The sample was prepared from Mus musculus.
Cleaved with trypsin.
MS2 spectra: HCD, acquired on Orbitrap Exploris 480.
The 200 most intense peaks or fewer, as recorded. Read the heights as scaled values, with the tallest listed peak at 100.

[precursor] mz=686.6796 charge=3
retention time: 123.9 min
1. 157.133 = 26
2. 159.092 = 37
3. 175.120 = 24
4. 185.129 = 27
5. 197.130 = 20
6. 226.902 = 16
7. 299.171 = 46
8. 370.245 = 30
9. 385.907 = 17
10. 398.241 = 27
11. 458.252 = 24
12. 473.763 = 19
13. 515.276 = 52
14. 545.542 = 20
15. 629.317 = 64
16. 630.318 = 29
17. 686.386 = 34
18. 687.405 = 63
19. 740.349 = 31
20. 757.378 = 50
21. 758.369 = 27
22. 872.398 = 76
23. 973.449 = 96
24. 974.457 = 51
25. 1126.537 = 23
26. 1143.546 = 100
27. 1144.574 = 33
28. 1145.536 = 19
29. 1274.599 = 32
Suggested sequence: LANVLSWMGLTDQNGPWR
Confidence: 99%
Elemental formula: C92H140N26O26S
Precursor mass error: +0.8 ppm
Backbone bonds with an ion: 12 of 17
Observed mass: 2057.017 Da
Peak annotations: 175.120 = y1 +R; 458.252 = y3 +PW; 515.276 = y4 +G; 629.317 = y5 +N; 757.378 = y6 +Q; 872.398 = y7 +D; 973.449 = y8 +T; 1143.546 = y10 +GL; 1274.599 = y11 +M; 185.129 = b2 +LA; 299.171 = b3 +N; 398.241 = b4 +V; 740.349 = y6-NH3; 1126.537 = y10-NH3; 157.133 = a2; 370.245 = a4; 159.092 = immonium W; 630.318 = y5 isotope; 974.457 = y8 isotope